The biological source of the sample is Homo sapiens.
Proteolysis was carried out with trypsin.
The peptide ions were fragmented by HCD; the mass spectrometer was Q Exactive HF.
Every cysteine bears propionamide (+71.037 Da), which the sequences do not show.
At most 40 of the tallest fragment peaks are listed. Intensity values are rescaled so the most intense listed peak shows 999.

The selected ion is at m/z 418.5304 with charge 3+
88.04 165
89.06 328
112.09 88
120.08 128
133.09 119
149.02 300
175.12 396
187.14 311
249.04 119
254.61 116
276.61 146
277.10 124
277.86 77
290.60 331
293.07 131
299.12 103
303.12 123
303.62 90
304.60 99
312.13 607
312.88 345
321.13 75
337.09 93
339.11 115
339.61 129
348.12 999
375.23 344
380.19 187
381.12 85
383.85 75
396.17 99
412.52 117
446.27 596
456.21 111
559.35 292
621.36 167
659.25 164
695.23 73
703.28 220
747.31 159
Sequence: DNLAQDLATVR + a calcium ion in place of two protons (+37.947 Da) (site open)
Confidence: very likely
Protein's organism: Homo sapiens
Peak identities:
88.04 165 a1
89.06 328 unknown
112.09 88 Imm-R-NH3
120.08 128 unknown
133.09 119 unknown
149.02 300 unknown
175.12 396 y1
187.14 311 unknown
249.04 119 unknown
254.61 116 unknown
276.61 146 unknown
277.10 124 unknown
277.86 77 unknown
290.60 331 unknown
293.07 131 unknown
299.12 103 unknown
303.12 123 unknown
303.62 90 unknown
304.60 99 unknown
312.13 607 unknown
312.88 345 unknown
321.13 75 unknown
337.09 93 unknown
339.11 115 unknown
339.61 129 unknown
348.12 999 unknown
375.23 344 y3
380.19 187 y10^3
381.12 85 unknown
383.85 75 unknown
396.17 99 unknown
412.52 117 parent-H2O^3
446.27 596 y4
456.21 111 y8^2
559.35 292 y5
621.36 167 unknown
659.25 164 unknown
695.23 73 b6
703.28 220 unknown
747.31 159 unknown